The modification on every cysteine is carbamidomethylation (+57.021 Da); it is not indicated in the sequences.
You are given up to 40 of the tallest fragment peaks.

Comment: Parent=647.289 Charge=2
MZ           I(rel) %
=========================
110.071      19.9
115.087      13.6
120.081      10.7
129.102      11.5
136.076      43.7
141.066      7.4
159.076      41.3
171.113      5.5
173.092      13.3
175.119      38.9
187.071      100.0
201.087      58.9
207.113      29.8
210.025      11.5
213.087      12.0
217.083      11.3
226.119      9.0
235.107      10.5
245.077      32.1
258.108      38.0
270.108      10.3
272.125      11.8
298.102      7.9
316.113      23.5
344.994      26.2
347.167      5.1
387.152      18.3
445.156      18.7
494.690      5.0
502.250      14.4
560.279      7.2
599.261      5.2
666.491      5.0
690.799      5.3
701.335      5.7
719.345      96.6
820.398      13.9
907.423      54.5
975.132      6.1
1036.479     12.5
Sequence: DAAESTPQFGDR (prob. 0.99)
Modified residues: none
Backbone bonds with an ion: 7 of 11
Order taken from the database: D1-A2, P7-F9, G10-D11
Assigned peaks: y1 = 175.119, y3 = 347.167, y6 = 719.345, y7 = 820.398, y8 = 907.423, y9 = 1036.479, b2 = 187.071, b3 = 258.108, b4 = 387.152, y6-H2O = 701.335, a2 = 159.076, int(AE-CO) = 173.092, int(AE) = 201.087, int(ES) = 217.083, int(PQ) = 226.119, int(AAE) = 272.125, F immonium = 120.081

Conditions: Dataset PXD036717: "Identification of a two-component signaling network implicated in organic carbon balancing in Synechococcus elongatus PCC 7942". The sample under study is from Synechococcus elongatus PCC 7942 = FACHB-805. The sample: strain: PCC 7942; material: cells; genotype: sucrose export strain (CscB-SPS); extract: streptavidin-enriched biotinylated proteins; comparison: NblS-APEX2 bait versus parent strain without fusion. Proteins were digested with trypsin. MS/MS acquired on Q Exactive. Fragment m/z values are singly charged equivalents where a charge could be assigned, and as recorded otherwise.